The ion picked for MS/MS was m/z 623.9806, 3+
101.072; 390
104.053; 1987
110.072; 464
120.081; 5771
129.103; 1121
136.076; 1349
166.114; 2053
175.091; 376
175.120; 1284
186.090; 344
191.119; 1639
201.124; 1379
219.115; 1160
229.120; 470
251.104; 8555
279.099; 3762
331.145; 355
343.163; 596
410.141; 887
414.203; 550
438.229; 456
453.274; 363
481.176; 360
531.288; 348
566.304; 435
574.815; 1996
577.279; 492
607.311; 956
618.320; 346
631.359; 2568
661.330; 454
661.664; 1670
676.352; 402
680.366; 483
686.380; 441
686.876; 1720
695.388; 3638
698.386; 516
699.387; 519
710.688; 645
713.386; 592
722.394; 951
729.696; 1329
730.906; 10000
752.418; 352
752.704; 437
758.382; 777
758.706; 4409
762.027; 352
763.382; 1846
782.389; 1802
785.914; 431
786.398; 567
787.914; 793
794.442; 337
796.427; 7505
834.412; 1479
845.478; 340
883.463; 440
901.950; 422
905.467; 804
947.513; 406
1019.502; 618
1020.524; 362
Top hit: DYMAQINEAKEFVRR 90%
Mods: none
Molecular formula: C81H128N24O25S
Monoisotopic mass: 1868.9203 Da
Share of listed intensity explained: 63%
Cleavages seen: 8 of 14
Species: Acididesulfobacillus acetoxydans
Measured neutral mass: 1868.920 Da
Fragment matches:
ion	m/z
imm(Q)	101.07
imm(M)	104.05
imm(F)	120.08
imm(Y)	136.08
y2++	166.11
y1	175.12
a2	251.10
b2	279.10
MAQ internal	331.15
b3	410.14
y7++	453.27
b4	481.18
y13+++	531.29
y9-NH3++	566.30
y9++	574.82
y10++	631.36
y11-H2O++	686.38
y11-NH3++	686.88
y11++	695.39
y12-NH3++	722.39
y12++	730.91
y13-NH3++	787.91
y13++	796.43
Likely also present: DLNAASVEAAMR, charge 2, m/z 624.31; its peaks: b2 229.12, b3 343.16, b4 414.20, y5 577.28, y6 676.35, y7 763.38, y10 1019.50

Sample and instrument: Biological source: Acididesulfobacillus acetoxydans. Conditions of this sample: strain: DSM 29876; material: cells; medium: anoxic basal medium with glycerol and yeast extract; time: mid-exponential phase; treatment: sulfate as electron acceptor (20 mM sulfate). The sample was digested using trypsin. The instrument in this experiment was Orbitrap Exploris 480; ions were fragmented by HCD.